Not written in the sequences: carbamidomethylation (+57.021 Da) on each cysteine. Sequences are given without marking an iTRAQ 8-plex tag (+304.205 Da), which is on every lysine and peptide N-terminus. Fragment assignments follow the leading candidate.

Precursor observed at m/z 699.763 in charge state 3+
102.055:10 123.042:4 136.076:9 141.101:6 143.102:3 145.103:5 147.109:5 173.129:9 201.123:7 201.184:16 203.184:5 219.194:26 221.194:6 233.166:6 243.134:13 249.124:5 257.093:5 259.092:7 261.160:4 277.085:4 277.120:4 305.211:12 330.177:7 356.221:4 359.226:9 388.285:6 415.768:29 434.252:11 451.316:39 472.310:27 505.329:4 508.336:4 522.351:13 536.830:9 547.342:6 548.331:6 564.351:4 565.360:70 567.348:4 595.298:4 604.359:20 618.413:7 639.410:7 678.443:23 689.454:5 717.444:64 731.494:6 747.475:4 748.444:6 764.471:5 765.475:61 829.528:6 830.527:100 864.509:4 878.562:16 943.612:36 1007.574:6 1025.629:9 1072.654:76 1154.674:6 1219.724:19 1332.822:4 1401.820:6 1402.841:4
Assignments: 102.055 = imm E; 173.129 = int. LS-CO; 201.123 = int. LS; 233.166 = int. FL-CO; 243.134 = int. IE; 249.124 = int. EF-CO; 261.160 = int. FL; 277.120 = int. EF; 305.211 = cleaved tag; 434.252 = b1; 451.316 = y1; 547.342 = b2; 548.331 = y2-NH3; 565.360 = y2; 604.359 = b3; 678.443 = y3; 689.454 = a4; 717.444 = b4; 748.444 = y4-NH3; 765.475 = y4; 830.527 = b5; 878.562 = y5; 943.612 = b6; 1025.629 = y6; 1072.654 = b7; 1154.674 = y7; 1219.724 = b8; 1401.820 = b10-H2O
Putative peptide: ELGLLIEFLSLNK, high
Modifications: only the fixed ones | Molecular formula: C84[13C]14H165N21[15N]2O26 | Theoretical neutral mass: 2096.2707 Da | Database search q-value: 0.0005 | Organism: Phaeodactylum tricornutum | Neutral mass: 2096.267 Da | Order taken from the database: none

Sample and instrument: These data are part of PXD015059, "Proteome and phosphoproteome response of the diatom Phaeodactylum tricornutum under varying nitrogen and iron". The sample was obtained from Phaeodactylum tricornutum. Recorded for this sample: material: cells. Digestion enzyme: trypsin. The instrument was LTQ Orbitrap Velos.